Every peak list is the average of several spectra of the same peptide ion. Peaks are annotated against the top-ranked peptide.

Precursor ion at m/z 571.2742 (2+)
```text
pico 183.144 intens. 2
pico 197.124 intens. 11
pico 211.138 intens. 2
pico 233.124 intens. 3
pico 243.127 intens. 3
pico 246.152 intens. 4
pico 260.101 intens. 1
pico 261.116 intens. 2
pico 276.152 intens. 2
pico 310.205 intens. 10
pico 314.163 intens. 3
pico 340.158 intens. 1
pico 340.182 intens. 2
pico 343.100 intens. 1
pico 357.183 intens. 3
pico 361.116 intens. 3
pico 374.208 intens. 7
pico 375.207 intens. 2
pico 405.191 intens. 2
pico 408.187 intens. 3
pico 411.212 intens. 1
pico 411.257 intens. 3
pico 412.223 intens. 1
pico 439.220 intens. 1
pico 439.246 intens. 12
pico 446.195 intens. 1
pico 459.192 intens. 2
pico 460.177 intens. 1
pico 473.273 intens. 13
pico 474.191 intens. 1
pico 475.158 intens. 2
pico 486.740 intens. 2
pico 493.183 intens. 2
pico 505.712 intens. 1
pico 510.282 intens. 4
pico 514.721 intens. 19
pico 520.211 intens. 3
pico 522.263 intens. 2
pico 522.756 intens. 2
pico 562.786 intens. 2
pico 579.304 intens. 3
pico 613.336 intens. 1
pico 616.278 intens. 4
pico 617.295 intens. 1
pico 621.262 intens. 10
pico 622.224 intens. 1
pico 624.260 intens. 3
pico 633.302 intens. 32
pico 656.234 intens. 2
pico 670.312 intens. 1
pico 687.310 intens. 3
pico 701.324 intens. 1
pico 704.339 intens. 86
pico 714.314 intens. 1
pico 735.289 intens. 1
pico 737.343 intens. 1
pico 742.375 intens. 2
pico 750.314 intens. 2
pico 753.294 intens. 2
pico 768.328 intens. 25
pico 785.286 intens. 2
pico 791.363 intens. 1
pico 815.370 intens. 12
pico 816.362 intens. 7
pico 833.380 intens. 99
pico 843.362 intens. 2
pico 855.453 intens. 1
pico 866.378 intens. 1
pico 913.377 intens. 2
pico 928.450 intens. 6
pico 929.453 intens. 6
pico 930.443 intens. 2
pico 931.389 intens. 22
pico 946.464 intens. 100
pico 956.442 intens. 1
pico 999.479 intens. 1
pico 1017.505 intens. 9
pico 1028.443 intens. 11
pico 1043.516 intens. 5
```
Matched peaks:
* 276.152 = y2
* 405.191 = y3
* 520.211 = y4
* 621.262 = y5
* 768.328 = y6
* 931.389 = y7
* 1028.443 = y8
* 514.721 = y8(2+)
* 211.138 = b2
* 374.208 = b3
* 737.343 = b6
* 866.378 = b7
* 750.314 = y6-18
* 913.377 = y7-18
* 505.712 = y8-18(2+)
* 183.144 = a2
* 375.207 = b3 13C
Ranking:
1) LPYFTDEEK	99%
Modified residues: none
Calculated monoisotopic mass: 1140.5339 Da
Intensity explained: 18%
Cleavages seen: 7 of 8

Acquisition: Organism: Zea mays. Precursors were fragmented using CID.